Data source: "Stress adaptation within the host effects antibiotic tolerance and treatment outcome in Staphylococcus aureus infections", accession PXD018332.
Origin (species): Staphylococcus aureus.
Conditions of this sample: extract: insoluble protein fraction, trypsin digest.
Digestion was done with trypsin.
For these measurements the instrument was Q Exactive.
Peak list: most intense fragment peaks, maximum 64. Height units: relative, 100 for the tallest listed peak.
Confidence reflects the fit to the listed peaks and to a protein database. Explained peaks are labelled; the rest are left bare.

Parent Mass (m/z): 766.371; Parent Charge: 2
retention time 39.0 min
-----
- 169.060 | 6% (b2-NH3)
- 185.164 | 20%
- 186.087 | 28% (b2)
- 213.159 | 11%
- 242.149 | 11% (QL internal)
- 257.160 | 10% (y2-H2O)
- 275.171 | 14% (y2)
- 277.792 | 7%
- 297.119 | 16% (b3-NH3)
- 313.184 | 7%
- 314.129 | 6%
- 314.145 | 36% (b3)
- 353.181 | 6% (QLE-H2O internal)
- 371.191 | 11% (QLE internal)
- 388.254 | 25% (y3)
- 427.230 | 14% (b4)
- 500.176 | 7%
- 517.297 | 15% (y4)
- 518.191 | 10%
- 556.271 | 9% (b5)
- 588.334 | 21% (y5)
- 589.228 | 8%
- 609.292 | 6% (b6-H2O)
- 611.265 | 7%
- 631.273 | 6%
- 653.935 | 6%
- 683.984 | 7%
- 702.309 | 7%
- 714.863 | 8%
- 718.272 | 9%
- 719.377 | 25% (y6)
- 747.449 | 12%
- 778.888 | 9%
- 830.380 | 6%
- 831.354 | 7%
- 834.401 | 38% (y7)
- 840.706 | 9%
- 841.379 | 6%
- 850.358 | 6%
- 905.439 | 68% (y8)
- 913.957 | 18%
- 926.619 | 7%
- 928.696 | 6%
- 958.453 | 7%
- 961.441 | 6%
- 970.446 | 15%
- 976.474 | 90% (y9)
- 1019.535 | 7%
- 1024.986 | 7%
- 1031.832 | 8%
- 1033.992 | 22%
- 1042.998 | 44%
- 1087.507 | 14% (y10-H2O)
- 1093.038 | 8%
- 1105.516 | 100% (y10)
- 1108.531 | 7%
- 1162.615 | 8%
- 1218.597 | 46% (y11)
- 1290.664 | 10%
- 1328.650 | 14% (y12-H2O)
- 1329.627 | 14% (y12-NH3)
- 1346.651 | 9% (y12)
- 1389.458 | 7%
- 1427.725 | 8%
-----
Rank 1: GQQLEAADMAEIQK
Confidence: confident
Next best: nothing close
Modifications: none
Chemical formula: C63H106N18O24S
Cleavages seen: 11 of 13
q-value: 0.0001
Protein: Regulatory protein RecX (recX, P66002)
Location: 42-55
Precursor neutral mass: 1530.727 Da
Order not shown by the fragments: G1-Q2, Q13-K14